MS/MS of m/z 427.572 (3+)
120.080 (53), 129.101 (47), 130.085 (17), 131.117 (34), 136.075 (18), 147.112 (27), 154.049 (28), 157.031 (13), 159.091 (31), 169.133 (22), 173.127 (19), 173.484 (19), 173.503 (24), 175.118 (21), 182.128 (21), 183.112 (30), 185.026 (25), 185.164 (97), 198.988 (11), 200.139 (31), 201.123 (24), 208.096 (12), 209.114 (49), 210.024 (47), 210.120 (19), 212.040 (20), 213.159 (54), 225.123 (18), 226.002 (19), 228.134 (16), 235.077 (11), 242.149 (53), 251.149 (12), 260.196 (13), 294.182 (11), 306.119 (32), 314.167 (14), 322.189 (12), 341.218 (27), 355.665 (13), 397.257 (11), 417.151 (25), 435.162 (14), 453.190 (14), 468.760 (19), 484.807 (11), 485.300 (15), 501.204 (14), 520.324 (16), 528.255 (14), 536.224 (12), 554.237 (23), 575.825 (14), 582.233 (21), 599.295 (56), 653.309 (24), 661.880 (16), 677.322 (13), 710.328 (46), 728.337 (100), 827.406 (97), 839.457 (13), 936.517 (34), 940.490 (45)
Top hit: IQVLVEAD[-18.0106]HFK
ID confidence: probable, 85%
Other contenders: none of these [outside chance, 15%]
Modified residues: dehydration on D8
Calculated monoisotopic mass: 1279.6925 Da
Explained intensity: 40%
Species: Mus musculus
Stretches of unproven order: I1-Q2, D8-H9
Labelled peaks: y1 at 147.11 | y2 at 294.18 | y4 at 528.26 | y5 at 599.30 | y6 at 728.34 | y7 at 827.41 | y8 at 940.49 | y8+++ at 314.17 | b2 at 242.15 | b3 at 341.22 | y1-H2O at 129.10 | y1-NH3 at 130.09 | y6-H2O at 710.33 | y6-H2O++ at 355.67 | b2-NH3 at 225.12 | int(AD[-18.0106]H) at 306.12 | int(EAD[-18.0106]H) at 435.16 | int(AD[-18.0106]HF) at 453.19 | immonium F at 120.08

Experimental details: Taxonomy: Mus musculus. The peptides result from digestion with trypsin. Mass spectrometer: Orbitrap Fusion Lumos. Fragmentation method: HCD.